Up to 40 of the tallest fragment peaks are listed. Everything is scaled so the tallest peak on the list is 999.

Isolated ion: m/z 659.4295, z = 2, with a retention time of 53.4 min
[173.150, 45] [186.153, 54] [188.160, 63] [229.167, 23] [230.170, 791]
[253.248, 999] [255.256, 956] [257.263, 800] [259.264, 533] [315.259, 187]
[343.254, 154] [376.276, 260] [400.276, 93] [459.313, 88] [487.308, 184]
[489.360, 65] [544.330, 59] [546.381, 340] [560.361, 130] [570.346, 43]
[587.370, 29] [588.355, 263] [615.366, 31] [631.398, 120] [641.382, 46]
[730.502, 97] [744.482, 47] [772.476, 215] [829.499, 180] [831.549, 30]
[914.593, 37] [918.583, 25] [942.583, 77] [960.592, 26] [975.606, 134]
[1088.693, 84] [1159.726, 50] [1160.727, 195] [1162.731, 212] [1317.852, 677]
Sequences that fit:
- (+229.16)-LGSTAIGLK(+229.16) [99%]
Theoretical neutral mass: 1316.8433 Da; Precursor error: +0.8 ppm; Explained intensity: 49%; Bonds covered: 7 of 8; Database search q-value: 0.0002; Source protein: Proteasome subunit alpha type (KIW84_066217, A0A9D4WHI6); Taxon: Pisum sativum; Observed mass: 1316.844 Da
Marked peaks: 376.28 (y1); 489.36 (y2); 546.38 (y3); 730.50 (y5); 831.55 (y6); 918.58 (y7); 975.61 (y8); 343.25 (b1); 400.28 (b2); 487.31 (b3); 588.36 (b4); 772.48 (b6); 829.50 (b7); 942.58 (b8); 570.35 (b4-H2O); 641.38 (b5-H2O); 315.26 (a1); 459.31 (a3); 560.36 (a4); 744.48 (a6); 914.59 (a8); 1317.85 (prec); 230.17 (tag ion)

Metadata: The specimen is from Lathyrus oleraceus subsp. oleraceus. The sample: material: seed protein isolate. The proteins were cleaved with trypsin. The mass spectrometer used for acquisition was Q Exactive.